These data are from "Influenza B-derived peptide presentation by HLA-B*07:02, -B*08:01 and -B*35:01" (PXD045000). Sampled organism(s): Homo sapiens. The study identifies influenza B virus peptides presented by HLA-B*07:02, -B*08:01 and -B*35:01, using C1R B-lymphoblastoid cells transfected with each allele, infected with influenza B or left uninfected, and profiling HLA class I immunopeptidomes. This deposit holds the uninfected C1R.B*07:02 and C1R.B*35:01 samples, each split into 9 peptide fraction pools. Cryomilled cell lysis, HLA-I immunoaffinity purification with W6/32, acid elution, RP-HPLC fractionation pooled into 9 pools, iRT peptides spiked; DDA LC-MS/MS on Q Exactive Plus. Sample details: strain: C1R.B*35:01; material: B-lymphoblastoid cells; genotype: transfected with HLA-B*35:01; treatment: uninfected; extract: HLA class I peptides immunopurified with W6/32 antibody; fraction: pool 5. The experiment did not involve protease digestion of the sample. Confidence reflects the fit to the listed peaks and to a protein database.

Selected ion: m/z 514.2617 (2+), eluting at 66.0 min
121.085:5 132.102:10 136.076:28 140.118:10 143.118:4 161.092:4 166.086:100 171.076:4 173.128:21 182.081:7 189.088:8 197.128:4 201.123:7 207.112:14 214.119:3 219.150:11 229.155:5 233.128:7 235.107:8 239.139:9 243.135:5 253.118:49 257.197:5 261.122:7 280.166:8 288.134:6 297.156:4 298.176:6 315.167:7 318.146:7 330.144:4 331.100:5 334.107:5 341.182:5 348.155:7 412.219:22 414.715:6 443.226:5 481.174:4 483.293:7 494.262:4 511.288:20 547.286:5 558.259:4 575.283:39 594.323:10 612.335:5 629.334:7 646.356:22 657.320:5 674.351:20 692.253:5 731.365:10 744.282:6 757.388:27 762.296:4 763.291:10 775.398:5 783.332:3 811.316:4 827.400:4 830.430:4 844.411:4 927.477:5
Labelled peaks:
y1 +F 166.086
y2 +S 253.118
b2 +YP 261.122
b3 +S 348.155
b5 +LN 575.283
b6 +V 674.351
b7 +T 775.398
y2-H2O 235.107
b3-H2O 330.144
b4-H2O 443.226
b5-NH3 558.259
b6-NH3 657.320
b7-H2O 757.388
b8-H2O 844.411
a2 233.128
a5 547.286
a6 646.356
internal-TS-CO 161.092
internal-TS-H2O 171.076
internal-SL-CO 173.128
internal-TS 189.088
internal-SL 201.123
internal-NV 214.119
internal-PSL-H2O 280.166
internal-SLN-H2O 297.156
internal-PSL 298.176
internal-SLN 315.167
internal-PSLN 412.219
internal-PSLNV 511.288
internal-PSLNVT 612.335
Y immonium 136.076
First choice: YPSLNVTSF
Confidence: 99%
Other possibilities: none in contention
Modifications: none
Molecular formula: C48H70N10O15
Monoisotopic mass: 1026.5022 Da
Mass error: +6.5 ppm
Intensity explained: 69%
Cleavages seen: 6 of 8
Protein's organism: Homo sapiens
Observed mass: 1026.509 Da
Order not fixed by the main ion series: Y1-P2, L4-N5